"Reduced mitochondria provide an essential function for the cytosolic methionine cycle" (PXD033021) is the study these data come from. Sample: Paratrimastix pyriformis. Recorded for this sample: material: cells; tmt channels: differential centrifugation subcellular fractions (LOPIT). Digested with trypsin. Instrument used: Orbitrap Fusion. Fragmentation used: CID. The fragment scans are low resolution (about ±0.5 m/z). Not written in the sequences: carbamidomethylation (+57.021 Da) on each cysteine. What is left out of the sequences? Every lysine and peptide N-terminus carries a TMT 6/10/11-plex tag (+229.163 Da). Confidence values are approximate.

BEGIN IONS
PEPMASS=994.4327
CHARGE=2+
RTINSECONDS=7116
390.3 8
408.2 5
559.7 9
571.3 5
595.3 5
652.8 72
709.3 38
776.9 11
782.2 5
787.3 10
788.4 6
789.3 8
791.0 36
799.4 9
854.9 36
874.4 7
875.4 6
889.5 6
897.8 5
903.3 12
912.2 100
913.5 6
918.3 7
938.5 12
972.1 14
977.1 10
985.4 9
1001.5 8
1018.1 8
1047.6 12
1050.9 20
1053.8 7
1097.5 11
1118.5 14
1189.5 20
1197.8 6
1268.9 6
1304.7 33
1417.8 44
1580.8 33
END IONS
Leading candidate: MHCMEEAADLYQNF (prob. 99%)
PTMs: only the fixed ones
Chemical formula: C82[13C]4H127N20[15N]O27S3
Theoretical neutral mass: 1986.8477 Da
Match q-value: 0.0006
Species: Paratrimastix pyriformis
Order not fixed by the main ion series: M1-M4
Ions assigned: 912.2 [b13^2]; 652.8 [b9^2]; 1417.8 [b10]; 709.3 [b10^2]; 854.9 [b12^2]; 791.0 [b11^2]; 1304.7 [b9]; 1580.8 [b11]; 1189.5 [b8]; 1118.5 [b7]; 1047.6 [b6]; 799.4 [y6]; 985.4 [p-18^2]; 789.3 [b4]; 390.3 [y3-18]; 918.3 [b5]; 571.3 [y4]; 595.3 [b8^2]; 408.2 [y3]